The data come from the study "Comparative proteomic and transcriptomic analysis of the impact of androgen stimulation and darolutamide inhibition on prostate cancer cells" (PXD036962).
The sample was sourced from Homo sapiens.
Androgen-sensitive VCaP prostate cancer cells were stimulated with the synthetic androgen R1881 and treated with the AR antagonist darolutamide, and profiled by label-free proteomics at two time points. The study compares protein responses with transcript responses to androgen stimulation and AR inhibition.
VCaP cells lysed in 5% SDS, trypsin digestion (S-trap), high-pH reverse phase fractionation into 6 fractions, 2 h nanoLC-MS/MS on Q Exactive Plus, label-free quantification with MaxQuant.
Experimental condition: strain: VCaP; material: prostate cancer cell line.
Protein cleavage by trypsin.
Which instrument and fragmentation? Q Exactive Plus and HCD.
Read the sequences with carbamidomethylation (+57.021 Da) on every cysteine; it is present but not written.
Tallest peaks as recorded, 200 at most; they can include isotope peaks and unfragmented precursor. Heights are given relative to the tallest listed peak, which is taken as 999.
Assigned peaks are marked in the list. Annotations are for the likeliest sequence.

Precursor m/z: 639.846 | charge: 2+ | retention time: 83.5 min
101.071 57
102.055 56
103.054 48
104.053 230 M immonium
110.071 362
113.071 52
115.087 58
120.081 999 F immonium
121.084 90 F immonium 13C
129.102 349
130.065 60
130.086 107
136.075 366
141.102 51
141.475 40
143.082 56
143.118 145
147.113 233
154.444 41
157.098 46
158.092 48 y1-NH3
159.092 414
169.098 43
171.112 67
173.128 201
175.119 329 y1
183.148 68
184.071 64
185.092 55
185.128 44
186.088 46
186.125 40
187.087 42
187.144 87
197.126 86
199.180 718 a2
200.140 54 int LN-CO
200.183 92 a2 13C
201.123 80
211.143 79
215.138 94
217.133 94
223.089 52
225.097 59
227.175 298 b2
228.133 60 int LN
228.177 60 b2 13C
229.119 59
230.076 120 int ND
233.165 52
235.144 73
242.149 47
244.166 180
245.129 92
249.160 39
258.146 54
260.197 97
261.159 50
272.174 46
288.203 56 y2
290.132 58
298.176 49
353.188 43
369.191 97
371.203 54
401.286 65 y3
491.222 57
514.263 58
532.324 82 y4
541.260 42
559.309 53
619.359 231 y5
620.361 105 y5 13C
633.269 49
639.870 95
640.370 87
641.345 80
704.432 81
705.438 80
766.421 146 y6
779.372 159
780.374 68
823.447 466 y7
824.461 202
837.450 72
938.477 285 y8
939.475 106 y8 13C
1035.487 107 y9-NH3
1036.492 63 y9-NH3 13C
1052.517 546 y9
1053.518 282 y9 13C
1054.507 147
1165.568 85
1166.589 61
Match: LLNDGFSMLLR
How sure: 99%
Mods: none | Molecular formula: C57H95N15O16S | Monoisotopic mass: 1277.6802 Da | Cleavages seen: 9 of 10 | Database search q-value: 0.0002 | Protein match: Protein MMS22-like (MMS22L, Q6ZRQ5) | Location: 648-658 | Observed mass: 1277.677 Da